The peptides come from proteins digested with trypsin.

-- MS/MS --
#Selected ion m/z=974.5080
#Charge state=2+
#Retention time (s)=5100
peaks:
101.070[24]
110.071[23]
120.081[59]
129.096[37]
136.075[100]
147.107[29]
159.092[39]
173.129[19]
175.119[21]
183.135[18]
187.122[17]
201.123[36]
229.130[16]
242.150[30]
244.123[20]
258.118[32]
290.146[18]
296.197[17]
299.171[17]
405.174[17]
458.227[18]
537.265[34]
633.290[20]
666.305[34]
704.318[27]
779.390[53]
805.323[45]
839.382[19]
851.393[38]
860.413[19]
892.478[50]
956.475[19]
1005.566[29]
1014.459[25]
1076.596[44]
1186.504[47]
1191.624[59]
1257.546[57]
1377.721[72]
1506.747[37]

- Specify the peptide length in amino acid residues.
  A total of 16 residues.

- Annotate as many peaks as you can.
  immonium Q	101.070
immonium F	120.081
immonium W	159.092
a(2)+	173.129
b(2)+	201.123
internal-LQ	242.150
b(3)-H2O+	296.197
internal-SLQE	458.227
y(4)+	537.265
y(5)+	666.305
y(6)+	779.390
y(7)+	892.478
y(8)+	1005.566
y(9)+	1076.596
y(10)+	1191.624
y(11)+	1377.721
y(12)+	1506.747

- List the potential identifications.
  ISLQEWDALLLENFEK
P(correct): 99%